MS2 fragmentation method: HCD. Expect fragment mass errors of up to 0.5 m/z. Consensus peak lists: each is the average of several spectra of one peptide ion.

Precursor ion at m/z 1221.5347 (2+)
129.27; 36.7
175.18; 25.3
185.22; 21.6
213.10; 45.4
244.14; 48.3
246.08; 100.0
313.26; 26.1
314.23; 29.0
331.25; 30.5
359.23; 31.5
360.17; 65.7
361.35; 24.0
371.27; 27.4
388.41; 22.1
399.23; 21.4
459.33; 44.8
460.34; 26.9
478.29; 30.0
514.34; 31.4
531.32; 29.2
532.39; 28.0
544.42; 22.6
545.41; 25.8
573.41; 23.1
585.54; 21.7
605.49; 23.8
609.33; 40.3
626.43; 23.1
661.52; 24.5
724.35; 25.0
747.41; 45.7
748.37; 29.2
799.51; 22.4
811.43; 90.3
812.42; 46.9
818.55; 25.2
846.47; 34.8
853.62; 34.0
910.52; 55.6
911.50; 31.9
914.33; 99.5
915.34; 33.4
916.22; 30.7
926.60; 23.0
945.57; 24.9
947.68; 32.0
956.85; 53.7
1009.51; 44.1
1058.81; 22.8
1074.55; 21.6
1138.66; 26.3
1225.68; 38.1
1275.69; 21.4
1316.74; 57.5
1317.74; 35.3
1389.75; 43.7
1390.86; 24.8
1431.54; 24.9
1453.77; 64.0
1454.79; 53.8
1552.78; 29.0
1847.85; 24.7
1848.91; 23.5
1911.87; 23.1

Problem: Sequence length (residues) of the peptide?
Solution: It contains 22 residues.

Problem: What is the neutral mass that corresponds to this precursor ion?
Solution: A neutral mass of 2441.055 Da follows from (m/z − 1.00728) × 2.

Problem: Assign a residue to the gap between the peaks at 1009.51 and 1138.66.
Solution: Here the gap is 129.15, a match for glutamate (E) with its residue mass of 129.04.

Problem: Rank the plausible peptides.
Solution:
1) MNLGDPDFVNNSEVVSDMM[Oxidation]SPK (confidence 95%)

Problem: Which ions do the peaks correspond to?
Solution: 129.27 is y(1)-H2O, 244.14 is y(2), 246.08 is b(2), 313.26 is y(3)-H2O, 314.23 is y(3)-NH3, 331.25 is y(3) or a(3), 359.23 is b(3), 388.41 is a(4), 399.23 is b(4)-NH3, 478.29 is y(4), 514.34 is b(5)-NH3, 531.32 is b(5), 609.33 is y(5), 661.52 is y(12)-H2O^2, 724.35 is y(6), 811.43 is y(7), 812.42 is y(7) 13C, 910.52 is y(8), 911.50 is y(8) 13C, 956.85 is y(17)^2, 1009.51 is y(9), 1138.66 is y(10), 1225.68 is y(11), 1453.77 is y(13), 1454.79 is y(13) 13C, 1552.78 is y(14), 1911.87 is y(17)

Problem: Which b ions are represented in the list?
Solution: b2, b3 and b5.

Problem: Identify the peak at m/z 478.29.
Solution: m/z 478.29, ion y(4), the last 4 residues (MSPK), charge 1+.